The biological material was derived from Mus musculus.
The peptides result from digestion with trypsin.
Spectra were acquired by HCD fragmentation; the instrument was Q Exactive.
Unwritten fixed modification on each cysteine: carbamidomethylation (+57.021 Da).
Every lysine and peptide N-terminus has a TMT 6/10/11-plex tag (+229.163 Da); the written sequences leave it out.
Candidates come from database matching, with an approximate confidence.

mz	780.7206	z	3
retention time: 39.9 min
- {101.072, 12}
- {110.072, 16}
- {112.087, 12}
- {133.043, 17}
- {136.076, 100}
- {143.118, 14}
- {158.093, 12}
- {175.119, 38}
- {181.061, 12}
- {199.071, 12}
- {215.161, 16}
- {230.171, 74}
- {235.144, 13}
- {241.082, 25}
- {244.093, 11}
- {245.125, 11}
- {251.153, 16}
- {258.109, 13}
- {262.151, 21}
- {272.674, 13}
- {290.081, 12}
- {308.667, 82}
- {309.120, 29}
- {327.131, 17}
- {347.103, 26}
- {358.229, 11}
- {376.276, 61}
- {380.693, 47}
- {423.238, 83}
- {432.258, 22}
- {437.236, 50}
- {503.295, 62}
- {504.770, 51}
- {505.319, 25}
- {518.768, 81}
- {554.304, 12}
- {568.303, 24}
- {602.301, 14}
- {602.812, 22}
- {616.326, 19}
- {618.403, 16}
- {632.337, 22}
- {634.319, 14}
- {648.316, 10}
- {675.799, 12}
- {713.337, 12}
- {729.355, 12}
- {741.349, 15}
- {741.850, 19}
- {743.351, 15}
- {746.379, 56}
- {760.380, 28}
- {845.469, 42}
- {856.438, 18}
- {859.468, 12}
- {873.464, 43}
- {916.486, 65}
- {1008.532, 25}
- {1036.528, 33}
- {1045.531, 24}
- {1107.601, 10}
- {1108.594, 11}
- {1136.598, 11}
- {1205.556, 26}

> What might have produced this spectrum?
RDDSGIYVCEGINEAGISR (near certain)

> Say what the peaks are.
- Imm-R-NH3, 112.087
- Imm-C(cam), 133.043
- Imm-Y, 136.076
- y1-NH3+, 158.093
- y1+, 175.119
- intact tag, 230.171
- NE internal, 244.093
- y2-NH3+, 245.125
- b2++, 251.153
- EAG internal, 258.109
- y2+, 262.151
- CE internal, 290.081
- b3++, 308.667
- CEG internal, 347.103
- b5++, 380.693
- y4+, 432.258
- b6++, 437.236
- y5+, 503.295
- b7++, 518.768
- b8++, 568.303
- b3+, 616.326
- y6+, 632.337
- b9++, 648.316
- y7-NH3+, 729.355
- b11++, 741.349
- b11++ isotope, 741.850
- b5-NH3+, 743.351
- y7+, 746.379
- b5+, 760.380
- a6+, 845.469
- b6-NH3+, 856.438
- y8+, 859.468
- b6+, 873.464
- y9+, 916.486
- a7+, 1008.532
- b7+, 1036.528
- y10+, 1045.531
- y11+, 1205.556

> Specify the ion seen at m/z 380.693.
What appears at m/z 380.693 is b5++, namely the first 5 residues (RDDSG), charge 2+.